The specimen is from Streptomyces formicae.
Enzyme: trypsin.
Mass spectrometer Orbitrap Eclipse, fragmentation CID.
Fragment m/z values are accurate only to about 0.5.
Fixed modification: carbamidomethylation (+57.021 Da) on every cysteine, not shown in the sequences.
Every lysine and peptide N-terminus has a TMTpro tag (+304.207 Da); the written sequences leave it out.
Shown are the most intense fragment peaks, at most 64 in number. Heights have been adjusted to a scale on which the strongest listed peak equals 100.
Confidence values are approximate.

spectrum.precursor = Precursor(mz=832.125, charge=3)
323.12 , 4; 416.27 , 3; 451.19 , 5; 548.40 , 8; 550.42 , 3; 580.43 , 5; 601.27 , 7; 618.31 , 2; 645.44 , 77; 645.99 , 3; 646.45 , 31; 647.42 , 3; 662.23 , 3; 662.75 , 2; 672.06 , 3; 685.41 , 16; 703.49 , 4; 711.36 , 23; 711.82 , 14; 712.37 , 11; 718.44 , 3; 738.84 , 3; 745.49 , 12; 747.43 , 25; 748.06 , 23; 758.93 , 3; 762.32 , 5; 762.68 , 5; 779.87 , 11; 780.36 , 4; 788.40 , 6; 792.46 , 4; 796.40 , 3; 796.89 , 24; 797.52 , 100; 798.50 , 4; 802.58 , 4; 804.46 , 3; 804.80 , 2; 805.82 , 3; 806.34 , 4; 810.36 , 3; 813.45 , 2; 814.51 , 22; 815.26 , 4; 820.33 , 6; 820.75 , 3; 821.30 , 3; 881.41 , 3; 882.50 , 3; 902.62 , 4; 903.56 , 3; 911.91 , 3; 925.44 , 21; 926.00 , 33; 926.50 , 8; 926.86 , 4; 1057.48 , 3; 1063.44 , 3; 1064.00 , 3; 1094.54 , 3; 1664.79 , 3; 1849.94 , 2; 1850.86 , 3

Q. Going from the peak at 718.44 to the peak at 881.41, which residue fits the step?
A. A gap of 162.97 fits tyrosine (Y), residue mass 163.06.

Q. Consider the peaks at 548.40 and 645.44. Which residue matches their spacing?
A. Observed 97.04, residue mass 97.05, matched to proline (P).

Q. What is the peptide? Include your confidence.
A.
#1 TGSPAYGGVNDVAVAWPPK, probability 99%

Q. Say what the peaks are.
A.
645.44: y3
747.43: b13^2+
796.89: b14^2+
814.51: y4-17
925.44: b16^2+
711.82: b12^2+
548.40: y2
451.19: y1
902.62: y5
881.41: b6
1094.54: b9
550.42: b3
718.44: b5
416.27: y4^2+
813.45: y4-18
1849.94: b16